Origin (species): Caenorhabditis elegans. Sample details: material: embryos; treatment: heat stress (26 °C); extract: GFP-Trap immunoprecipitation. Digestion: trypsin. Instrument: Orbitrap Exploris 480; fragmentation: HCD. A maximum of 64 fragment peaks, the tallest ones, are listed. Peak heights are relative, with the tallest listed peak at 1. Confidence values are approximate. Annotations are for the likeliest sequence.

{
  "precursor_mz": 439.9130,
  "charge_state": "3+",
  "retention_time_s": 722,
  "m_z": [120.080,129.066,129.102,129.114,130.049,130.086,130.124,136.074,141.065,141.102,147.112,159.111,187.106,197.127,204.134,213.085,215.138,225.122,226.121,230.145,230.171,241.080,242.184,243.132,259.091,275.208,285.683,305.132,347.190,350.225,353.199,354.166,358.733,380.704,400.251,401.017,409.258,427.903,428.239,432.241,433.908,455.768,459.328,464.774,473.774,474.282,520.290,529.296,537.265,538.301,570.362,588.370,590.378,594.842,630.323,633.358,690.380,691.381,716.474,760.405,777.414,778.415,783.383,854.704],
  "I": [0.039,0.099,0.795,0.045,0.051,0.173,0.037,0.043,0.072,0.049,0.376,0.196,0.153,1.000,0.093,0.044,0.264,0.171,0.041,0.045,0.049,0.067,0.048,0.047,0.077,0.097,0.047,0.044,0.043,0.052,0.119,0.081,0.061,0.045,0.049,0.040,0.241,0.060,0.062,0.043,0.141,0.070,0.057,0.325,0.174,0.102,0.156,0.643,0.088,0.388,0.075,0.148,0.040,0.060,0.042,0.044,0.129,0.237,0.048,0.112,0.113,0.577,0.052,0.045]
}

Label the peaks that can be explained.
{"147.112": "y1 +K", "275.208": "y2 +K", "459.328": "y4 +AL", "230.171": "y4 2+", "588.370": "y5 +E", "716.474": "y6 +K", "358.733": "y6 2+", "409.258": "y7 2+ +T", "473.774": "y8 2+ +E", "538.301": "y9 2+ +E", "594.842": "y10 2+ +L", "243.132": "b2 +EL", "129.102": "y1-H2O", "130.086": "y1-NH3", "570.362": "y5-H2O", "285.683": "y5-H2O 2+", "350.225": "y6-NH3 2+", "400.251": "y7-H2O 2+", "464.774": "y8-H2O 2+", "529.296": "y9-H2O 2+", "225.122": "b2-H2O", "354.166": "b3-H2O", "215.138": "a2", "433.908": "prec-H2O 3+", "241.080": "internal-EE-H2O", "242.184": "internal-LK", "259.091": "internal-EE"}

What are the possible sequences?
ELEETKEALKK
Estimated confidence: 99%

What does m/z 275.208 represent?
Assignment for m/z 275.208: y2, i.e. the last 2 residues (KK), charge 1+.

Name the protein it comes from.
Allophagy receptor allo-1 (allo-1, Q9U389), residues 327 to 337.